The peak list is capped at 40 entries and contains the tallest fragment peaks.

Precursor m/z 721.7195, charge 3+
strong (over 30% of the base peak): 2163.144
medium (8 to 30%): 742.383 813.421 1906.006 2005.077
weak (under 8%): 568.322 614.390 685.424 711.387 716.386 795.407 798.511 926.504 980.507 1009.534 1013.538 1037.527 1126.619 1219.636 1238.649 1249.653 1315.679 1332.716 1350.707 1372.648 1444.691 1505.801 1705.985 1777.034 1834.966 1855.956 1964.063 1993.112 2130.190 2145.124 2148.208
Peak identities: 568.322 is y5; 711.387 is b13^2; 742.383 is y7; 795.407 is b7; 813.421 is y8; 926.504 is y9; 980.507 is b18^2; 1009.534 is a9; 1013.538 is y10; 1037.527 is b9; 1126.619 is y11; 1219.636 is b11-18; 1332.716 is b12-18; 1505.801 is y14; 1834.966 is y16; 1906.006 is y17; 2005.077 is y18; 2163.144 is prec
Sequence: SAVADK(hib)HELLSLASSNHLGK
Probability: 85%
Mods: hydroxyisobutyrylation on K6 | Molecular formula: C93H155N27O32 | Calculated monoisotopic mass: 2162.1331 Da | Precursor mass error: +1.6 ppm | Share of listed intensity explained: 82% | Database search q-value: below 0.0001 | From protein: Eukaryotic translation initiation factor 3 subunit H (Eif3h, Q91WK2) | Taxon: Mus musculus | Order not shown by the fragments: S1-A2, D5-K6, E8-L9, N16-L18, G19-K20

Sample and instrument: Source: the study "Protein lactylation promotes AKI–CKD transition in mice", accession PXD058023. Taxonomy: Mus musculus. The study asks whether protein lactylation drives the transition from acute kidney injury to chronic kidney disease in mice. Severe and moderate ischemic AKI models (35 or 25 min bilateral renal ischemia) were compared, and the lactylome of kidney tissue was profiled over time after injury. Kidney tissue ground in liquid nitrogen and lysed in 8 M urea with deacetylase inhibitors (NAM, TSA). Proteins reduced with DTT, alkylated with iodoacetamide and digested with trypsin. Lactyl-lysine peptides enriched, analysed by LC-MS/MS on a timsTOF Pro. Sample conditions: material: kidney. The digest was prepared with trypsin. What were the spectra measured on? timsTOF Pro. Peaks come from MaxQuant's processed lists, in which most multiply charged fragments are given as 1+.